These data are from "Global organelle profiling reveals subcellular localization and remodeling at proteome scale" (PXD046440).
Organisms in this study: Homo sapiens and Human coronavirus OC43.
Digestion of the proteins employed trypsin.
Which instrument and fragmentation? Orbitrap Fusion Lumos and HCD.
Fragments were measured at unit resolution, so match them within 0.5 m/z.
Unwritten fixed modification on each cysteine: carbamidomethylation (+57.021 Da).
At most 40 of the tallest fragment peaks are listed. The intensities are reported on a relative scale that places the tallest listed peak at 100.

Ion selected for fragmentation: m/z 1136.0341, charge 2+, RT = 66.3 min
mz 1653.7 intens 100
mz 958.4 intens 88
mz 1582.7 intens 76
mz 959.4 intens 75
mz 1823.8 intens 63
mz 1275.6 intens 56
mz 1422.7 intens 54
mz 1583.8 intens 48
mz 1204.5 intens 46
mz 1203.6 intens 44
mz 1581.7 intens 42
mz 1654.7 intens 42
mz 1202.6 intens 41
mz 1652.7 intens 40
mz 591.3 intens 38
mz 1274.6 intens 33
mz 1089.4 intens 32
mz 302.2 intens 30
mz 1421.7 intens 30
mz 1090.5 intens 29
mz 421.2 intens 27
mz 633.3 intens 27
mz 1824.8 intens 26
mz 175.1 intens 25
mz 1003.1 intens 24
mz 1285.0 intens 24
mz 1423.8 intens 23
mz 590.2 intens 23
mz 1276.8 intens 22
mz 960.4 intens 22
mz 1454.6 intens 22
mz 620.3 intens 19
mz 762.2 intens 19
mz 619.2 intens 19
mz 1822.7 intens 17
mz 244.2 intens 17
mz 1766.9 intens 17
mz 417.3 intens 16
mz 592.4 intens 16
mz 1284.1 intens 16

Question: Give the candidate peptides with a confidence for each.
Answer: GPFFGLACFANMPVESELER
P(correct): 99%

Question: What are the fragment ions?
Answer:
175.1,y1
302.2,b3
417.3,y3
421.2,a4
619.2,b6
633.3,y5
762.2,y6
958.4,y8
1089.4,y9
1203.6,y10
1274.6,y11
1421.7,y12
1581.7,y13
1652.7,y14
1822.7,y16

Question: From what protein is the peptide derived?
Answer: DENN domain-containing protein 11 (DENND11, A4D1U4, Homo sapiens), residues 128 to 147.